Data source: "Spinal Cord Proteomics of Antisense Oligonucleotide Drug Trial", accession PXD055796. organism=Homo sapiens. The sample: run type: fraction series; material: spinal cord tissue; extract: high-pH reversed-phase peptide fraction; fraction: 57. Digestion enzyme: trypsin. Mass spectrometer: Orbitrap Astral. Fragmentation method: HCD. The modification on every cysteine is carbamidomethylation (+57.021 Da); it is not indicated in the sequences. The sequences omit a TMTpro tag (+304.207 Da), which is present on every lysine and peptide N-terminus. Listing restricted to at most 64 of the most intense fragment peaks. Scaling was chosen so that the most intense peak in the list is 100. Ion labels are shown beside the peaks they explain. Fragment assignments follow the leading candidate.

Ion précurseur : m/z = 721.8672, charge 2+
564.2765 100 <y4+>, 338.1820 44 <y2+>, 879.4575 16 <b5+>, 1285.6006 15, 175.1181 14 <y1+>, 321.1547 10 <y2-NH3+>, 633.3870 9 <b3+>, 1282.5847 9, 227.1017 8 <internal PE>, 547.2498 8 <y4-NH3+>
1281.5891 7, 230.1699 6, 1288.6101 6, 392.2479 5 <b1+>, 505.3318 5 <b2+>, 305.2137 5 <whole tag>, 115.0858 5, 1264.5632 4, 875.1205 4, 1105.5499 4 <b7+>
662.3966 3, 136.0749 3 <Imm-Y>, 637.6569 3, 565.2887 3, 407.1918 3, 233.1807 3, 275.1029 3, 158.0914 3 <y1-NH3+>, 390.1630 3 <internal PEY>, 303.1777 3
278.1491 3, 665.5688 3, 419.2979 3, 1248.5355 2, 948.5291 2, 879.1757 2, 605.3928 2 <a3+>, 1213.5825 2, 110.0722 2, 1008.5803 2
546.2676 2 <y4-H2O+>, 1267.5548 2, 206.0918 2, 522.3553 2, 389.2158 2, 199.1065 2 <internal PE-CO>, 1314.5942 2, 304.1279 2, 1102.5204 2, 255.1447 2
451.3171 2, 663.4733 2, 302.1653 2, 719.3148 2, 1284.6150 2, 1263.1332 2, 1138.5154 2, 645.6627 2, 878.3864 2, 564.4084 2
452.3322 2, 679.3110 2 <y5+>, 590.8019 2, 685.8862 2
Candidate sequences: {"SLQMDPEYR": "99%"}
Calculated mass: 1441.7196 Da
Error: +0.2 ppm
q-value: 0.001
Protein: Vesicle-fusing ATPase (NSF, P46459)
Location: 717-725
Neutral mass: 1441.720 Da
Residues the ladder does not order: P6-E7